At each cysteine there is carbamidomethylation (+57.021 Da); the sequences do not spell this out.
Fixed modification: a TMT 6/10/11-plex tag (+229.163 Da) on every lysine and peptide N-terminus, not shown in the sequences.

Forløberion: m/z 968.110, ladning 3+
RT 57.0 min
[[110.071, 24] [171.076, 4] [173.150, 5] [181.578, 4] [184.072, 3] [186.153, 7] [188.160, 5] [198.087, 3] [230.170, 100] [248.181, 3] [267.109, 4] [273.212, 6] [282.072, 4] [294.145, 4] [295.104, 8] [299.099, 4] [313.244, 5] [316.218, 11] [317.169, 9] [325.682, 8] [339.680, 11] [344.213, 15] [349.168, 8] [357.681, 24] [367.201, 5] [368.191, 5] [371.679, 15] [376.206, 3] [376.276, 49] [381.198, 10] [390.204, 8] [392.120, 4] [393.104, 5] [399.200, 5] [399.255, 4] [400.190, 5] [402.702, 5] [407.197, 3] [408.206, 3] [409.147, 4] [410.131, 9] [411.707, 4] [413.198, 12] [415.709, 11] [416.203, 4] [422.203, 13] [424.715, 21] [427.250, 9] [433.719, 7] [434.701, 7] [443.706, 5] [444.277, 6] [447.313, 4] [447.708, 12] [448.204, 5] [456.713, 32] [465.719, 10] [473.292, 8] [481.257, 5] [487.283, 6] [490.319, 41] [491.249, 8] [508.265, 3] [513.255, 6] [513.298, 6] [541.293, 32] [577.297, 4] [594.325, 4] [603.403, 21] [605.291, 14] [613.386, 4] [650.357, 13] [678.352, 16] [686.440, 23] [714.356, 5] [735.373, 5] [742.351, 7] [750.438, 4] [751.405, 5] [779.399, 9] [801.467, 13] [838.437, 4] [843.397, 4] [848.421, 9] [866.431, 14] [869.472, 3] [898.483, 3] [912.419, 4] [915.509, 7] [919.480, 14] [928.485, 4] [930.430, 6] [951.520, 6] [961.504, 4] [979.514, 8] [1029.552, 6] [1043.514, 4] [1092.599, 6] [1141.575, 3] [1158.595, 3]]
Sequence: NM[+15.9949]NHTSILQS[+79.9663]NDENNDM[+15.9949]LNK
Probability correct: 50%
Could also be: NM[+15.9949]NHTS[+79.9663]ILQSNDENNDM[+15.9949]LNK, 45%
Annotated peaks, taking the likeliest candidate: 376.276 -> y(1), 490.319 -> y(2), 603.403 -> y(3), 750.438 -> y(4), 979.514 -> y(6), 344.213 -> b(1), 491.249 -> b(2), 605.291 -> b(3), 742.351 -> b(4), 371.679 -> b(4)^2, 843.397 -> b(5), 422.203 -> b(5)^2, 930.430 -> b(6), 465.719 -> b(6)^2, 1043.514 -> b(7), 473.292 -> y(2)-NH3, 686.440 -> y(4)-CH4SO, 801.467 -> y(5)-CH4SO, 915.509 -> y(6)-CH4SO, 961.504 -> y(6)-H2O, 481.257 -> y(6)-H2O^2, 1029.552 -> y(7)-CH4SO, 1158.595 -> y(8)-CH4SO, 427.250 -> b(2)-CH4SO, 541.293 -> b(3)-CH4SO, 678.352 -> b(4)-CH4SO, 779.399 -> b(5)-CH4SO, 413.198 -> b(5)-H2O^2, 866.431 -> b(6)-CH4SO, 912.419 -> b(6)-H2O, 456.713 -> b(6)-H2O^2, 513.255 -> b(7)-H2O^2, 1092.599 -> b(8)-CH4SO, 316.218 -> a(1), 577.297 -> a(3), 714.356 -> a(4), 409.147 -> internal-LQS[+79.9663], 110.071 -> H immonium, 230.170 -> intact tag

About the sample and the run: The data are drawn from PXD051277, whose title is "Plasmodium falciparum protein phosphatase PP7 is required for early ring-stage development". The sample was obtained from Plasmodium falciparum 3D7. Sample details: strain: 3D7 DiCre PP7-HA:loxP; material: schizonts (saponin-lysed parasite pellet); medium: RPMI 1640 with Albumax II in human erythrocytes; extract: SMOAC phosphopeptide enrichment, basic reversed-phase fractionation; tmt channels: vehicle (DMSO) vs rapamycin-induced PP7 disruption, 5 each; fraction: fraction 4. The peptides result from digestion with trypsin. How were the spectra acquired? On Orbitrap Eclipse, using HCD.